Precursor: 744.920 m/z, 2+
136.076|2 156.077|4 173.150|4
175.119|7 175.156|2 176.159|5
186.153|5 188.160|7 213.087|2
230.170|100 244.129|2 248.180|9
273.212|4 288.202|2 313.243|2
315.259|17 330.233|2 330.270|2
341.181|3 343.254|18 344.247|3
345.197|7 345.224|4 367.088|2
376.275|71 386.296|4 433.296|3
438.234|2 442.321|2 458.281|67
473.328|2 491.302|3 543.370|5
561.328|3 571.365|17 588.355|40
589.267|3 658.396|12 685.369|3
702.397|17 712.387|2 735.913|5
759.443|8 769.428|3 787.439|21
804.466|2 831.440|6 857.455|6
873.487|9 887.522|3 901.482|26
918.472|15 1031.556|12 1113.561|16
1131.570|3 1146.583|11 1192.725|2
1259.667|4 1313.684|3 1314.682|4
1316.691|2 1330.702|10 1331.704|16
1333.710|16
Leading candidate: (tmt)-IDISENPDK(tmt) - 99%
Monoisotopic mass: 1487.8237 Da; Explained intensity: 75%; Bond coverage: 8 of 8; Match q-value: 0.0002; Organism: Drosophila melanogaster; Observed mass: 1487.825 Da
Fragment assignments: [(230.170, "tag ion"), (376.275, "y1"), (458.281, "b2"), (588.355, "y3"), (901.482, "b6"), (787.439, "b5"), (343.254, "b1"), (702.397, "y4"), (571.365, "b3"), (315.259, "a1"), (1113.561, "b8"), (918.472, "y6"), (658.396, "b4"), (1031.556, "y7"), (1146.583, "y8"), (873.487, "a6"), (759.443, "a5"), (831.440, "y5"), (735.913, "precursor-H2O^2"), (543.370, "a3"), (769.428, "b5-H2O"), (685.369, "y4-NH3"), (491.302, "y2"), (213.087, "int. PD")]

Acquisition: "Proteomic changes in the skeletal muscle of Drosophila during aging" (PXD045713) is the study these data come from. The sample under study is from Drosophila melanogaster. For digestion, trypsin was used. Note that the data were acquired on Orbitrap Fusion with HCD fragmentation.